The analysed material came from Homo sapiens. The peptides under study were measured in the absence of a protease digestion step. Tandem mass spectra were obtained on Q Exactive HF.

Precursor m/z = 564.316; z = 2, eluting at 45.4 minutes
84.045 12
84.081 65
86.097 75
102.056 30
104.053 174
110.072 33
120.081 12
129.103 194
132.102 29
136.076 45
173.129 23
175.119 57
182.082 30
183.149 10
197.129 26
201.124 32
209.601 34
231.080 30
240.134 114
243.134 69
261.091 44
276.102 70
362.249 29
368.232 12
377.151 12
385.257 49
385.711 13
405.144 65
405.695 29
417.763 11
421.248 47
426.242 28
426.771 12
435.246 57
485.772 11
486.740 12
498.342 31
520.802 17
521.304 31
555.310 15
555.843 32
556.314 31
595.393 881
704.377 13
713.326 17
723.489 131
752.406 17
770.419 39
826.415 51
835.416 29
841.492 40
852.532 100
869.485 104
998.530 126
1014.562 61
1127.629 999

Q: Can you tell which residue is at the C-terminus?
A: That is arginine (R).

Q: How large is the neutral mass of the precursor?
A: (m/z − 1.00728) × 2 = 1126.617 Da.

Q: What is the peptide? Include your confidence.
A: SGMEKPLPLR
Reliability: 99%
Close rivals: none

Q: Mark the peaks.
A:
1127.629  precursor
595.393  y_5
104.053  immonium M
723.489  y_6
852.532  y_7
86.097  immonium L/I
276.102  b_3
405.144  b_4
84.081  immonium K-NH3
175.119  y_1
385.257  y_3
498.342  y_4
102.056  immonium E
362.249  y_6^2
520.802  y_9^2
555.310  precursor-H2O^2
84.045  immonium E-H2O
377.151  a_4
426.771  y_7^2
368.232  y_3-NH3
417.763  y_7-H2O^2

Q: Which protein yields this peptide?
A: Stimulator of interferon genes protein (STING1, Q86WV6), residues 366 to 375.

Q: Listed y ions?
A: y1, y3, y4, y5, y6, y7 and y9.

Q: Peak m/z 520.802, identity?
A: m/z 520.802 = y_9^2; the last 9 residues (GMEKPLPLR), charge 2+.